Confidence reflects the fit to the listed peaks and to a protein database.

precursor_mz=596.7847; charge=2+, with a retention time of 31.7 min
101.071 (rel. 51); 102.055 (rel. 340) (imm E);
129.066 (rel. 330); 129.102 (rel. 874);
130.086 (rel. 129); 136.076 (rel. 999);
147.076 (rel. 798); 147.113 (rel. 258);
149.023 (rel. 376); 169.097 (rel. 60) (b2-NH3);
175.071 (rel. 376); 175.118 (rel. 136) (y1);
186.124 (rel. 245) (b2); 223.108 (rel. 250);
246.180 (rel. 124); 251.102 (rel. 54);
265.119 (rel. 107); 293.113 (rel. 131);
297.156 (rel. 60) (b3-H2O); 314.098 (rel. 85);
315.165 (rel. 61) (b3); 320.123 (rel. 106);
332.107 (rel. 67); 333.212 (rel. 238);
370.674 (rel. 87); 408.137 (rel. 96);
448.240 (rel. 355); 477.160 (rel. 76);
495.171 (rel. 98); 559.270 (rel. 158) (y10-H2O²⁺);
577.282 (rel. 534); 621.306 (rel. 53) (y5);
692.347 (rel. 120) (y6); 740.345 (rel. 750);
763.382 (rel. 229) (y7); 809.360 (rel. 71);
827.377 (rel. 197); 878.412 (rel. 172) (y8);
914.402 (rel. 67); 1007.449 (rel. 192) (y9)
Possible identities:
  GKEDAANNFAR (confidence 90%)
Mods: none; Chemical formula: C49H77N17O18; Calculated mass: 1191.5632 Da; Matched intensity: 19%; Bond coverage: 6 of 10; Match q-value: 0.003; Specificity: one end was not made by the enzyme

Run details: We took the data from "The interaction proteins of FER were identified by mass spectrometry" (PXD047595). Source species: Arabidopsis thaliana. Sample conditions: genotype: FER-GFP transgenic; treatment: FER-GFP pull-down. For digestion, trypsin was used. Precursors were fragmented using HCD; instrument: Q Exactive Plus.